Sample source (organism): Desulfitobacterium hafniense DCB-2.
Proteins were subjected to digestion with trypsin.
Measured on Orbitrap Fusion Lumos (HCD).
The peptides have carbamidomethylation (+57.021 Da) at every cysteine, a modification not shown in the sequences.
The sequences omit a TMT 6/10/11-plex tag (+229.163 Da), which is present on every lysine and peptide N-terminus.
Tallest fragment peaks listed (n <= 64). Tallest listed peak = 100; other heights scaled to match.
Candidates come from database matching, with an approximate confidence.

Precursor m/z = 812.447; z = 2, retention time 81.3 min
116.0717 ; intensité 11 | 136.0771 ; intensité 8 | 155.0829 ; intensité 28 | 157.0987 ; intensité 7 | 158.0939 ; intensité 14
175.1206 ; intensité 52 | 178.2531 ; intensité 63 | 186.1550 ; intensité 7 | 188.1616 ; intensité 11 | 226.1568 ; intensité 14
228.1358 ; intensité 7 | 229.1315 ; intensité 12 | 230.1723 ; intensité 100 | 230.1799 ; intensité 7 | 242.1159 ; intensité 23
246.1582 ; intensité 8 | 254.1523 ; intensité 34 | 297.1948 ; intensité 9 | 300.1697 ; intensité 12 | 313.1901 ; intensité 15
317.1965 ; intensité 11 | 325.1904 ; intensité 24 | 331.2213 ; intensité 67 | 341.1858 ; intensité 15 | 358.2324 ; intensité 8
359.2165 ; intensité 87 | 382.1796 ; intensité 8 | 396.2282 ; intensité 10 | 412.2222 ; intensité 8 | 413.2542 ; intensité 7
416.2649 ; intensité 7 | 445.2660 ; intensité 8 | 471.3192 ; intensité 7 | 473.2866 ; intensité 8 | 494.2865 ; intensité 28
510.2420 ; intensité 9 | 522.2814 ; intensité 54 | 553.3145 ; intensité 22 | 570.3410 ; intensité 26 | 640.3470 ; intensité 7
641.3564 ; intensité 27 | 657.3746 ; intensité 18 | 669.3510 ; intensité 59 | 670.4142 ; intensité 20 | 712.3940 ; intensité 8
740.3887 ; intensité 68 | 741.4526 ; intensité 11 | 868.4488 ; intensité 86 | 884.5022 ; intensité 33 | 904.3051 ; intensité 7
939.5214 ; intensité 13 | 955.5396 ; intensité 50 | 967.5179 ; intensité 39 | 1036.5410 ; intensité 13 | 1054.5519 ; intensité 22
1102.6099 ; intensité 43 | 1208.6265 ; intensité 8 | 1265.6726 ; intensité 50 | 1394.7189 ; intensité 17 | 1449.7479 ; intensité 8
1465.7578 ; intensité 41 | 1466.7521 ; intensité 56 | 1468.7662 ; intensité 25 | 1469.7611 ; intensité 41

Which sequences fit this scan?
1) EYFAAGVSPGVAAR - almost certain

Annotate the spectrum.
136.08 [imm Y]; 155.08 [internal-PG]; 157.10 [internal-GV]; 158.09 [y1-NH3]; 175.12 [y1]; 228.14 [internal-AGV]; 229.13 [y2-NH3]; 230.17 [tag ion]; 242.12 [internal-SPG]; 246.16 [y2]; 254.15 [internal-PGV]; 300.17 [y3-NH3]; 317.20 [y3]; 325.19 [internal-PGVA]; 331.22 [a1]; 341.19 [internal-GVSP]; 359.22 [b1]; 382.18 [internal-YFA]; 396.23 [internal-PGVAA]; 416.26 [y4]; 473.29 [y5]; 494.29 [a2]; 522.28 [b2]; 553.31 [y6-NH3]; 570.34 [y6]; 640.35 [y7-NH3]; 641.36 [a3]; 657.37 [y7]; 669.35 [b3]; 712.39 [a4]; 740.39 [b4]; 868.45 [b6]; 884.50 [y10]; 939.52 [a7]; 955.54 [y11]; 967.52 [b7]; 1036.54 [b8-H2O]; 1054.55 [b8]; 1102.61 [y12]; 1208.63 [b10]; 1265.67 [y13]

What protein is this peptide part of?
Glutamyl-tRNA(Gln) amidotransferase subunit A (gatA, B8FXM3), residues 269 to 282.